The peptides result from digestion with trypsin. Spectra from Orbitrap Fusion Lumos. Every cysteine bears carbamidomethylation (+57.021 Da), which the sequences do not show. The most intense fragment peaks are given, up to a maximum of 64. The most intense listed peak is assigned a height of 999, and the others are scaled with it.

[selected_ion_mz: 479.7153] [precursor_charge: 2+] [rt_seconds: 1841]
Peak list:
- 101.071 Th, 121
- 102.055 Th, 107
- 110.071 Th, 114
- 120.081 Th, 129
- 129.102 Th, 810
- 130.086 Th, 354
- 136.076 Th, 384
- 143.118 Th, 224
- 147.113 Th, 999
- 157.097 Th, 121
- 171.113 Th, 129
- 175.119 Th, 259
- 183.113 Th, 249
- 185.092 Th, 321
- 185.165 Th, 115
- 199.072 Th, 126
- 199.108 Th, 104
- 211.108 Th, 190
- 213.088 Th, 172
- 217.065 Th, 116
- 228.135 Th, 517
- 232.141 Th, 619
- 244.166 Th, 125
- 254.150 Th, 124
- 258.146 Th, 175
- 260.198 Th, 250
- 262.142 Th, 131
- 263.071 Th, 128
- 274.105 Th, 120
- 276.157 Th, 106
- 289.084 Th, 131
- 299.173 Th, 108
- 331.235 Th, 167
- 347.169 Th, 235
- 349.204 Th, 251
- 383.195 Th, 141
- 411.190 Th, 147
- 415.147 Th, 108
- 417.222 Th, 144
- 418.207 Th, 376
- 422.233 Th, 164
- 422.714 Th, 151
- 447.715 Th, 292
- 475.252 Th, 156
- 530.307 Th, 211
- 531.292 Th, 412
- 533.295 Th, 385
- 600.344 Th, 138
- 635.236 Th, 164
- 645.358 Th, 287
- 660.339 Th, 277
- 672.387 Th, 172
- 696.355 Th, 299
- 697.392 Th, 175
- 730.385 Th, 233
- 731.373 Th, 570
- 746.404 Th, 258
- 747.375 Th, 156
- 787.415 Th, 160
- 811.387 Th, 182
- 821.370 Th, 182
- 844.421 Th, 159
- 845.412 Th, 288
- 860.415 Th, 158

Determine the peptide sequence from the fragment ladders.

From precursor m/z 479.7153 and charge 2+, the neutral mass comes to 957.416 Da.

y series read C-terminus first; origin at water plus a proton (19.018):
y1 147.113: +128.095 = K
y2 260.198: +113.085 = L/I
y3 331.235: +71.037 = A
y5 533.295: +202.060 = a mass that would fit A + M, or D + S
y6 696.355: +163.060 = Y
y7 811.387: +115.032 = a gap consistent with D
From the last y ion to the whole peptide (MH+): 147.04 = M(+15.99)

That gives M(+15.99)<115.032>Y<202.060>ALK; these steps do not settle the rest. L stands for leucine or isoleucine, which have the same mass.

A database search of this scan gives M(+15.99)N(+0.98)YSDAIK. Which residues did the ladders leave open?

N(+0.98) accounts for the 115.032 gap (calc. 115.027).
SD accounts for the 202.060 gap (calc. 202.059).
Calculated mass 957.411 Da; observed 957.416 Da.

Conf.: very high
Ion assignments: 147.113: y1 +K, 260.198: y2 +I, 331.235: y3 +A, 533.295: y5 +SD, 696.355: y6 +Y, 811.387: y7 +N(+0.98), 263.071: b2 +M(+15.99)N(+0.98), 129.102: y1-H2O, 130.086: y1-NH3, 258.146: y5-H2O++, 199.072: b2-CH4SO, 635.236: b6-CH4SO, 447.715: prec-CH4SO++, 274.105: int. SDA, 136.076: immonium Y